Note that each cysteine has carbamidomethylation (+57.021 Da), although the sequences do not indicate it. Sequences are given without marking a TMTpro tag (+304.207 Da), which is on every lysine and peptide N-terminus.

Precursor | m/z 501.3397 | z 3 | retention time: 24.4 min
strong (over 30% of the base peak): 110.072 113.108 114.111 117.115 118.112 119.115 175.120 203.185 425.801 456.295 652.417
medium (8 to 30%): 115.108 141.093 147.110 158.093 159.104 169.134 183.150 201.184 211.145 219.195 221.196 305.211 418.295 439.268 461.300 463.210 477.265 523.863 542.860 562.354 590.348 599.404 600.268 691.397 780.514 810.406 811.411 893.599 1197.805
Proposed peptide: LKPVPIAR (strong)
Modified residues: only the fixed ones | Molecular formula: C58[13C]14H126N14[15N]4O15 | Calculated monoisotopic mass: 1501.0001 Da | Precursor error: -1.9 ppm | Bond coverage: 4 of 7 | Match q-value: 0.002 | Source protein: Macrophage-capping protein (Capg, P24452) | Protein's organism: Mus musculus
Explained peaks: 158.093 [y1-NH3], 175.120 [y1], 305.211 [tag ion], 418.295 [b1], 425.801 [b2²⁺], 439.268 [y4-NH3], 456.295 [y4], 523.863 [b4²⁺], 542.860 [y7²⁺], 652.417 [y6]
Further peaks fit a co-eluting peptide: DGLTPLHCGAR [z=3] - 463.210 [y4], 477.265 [b2], 590.348 [b3], 600.268 [y5], 691.397 [b4], 810.406 [y7]

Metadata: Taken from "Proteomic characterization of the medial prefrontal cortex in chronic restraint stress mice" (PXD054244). Species of origin: Mus musculus. The sample: material: medial prefrontal cortex. Digestion enzyme: trypsin. Run on Orbitrap Fusion Lumos.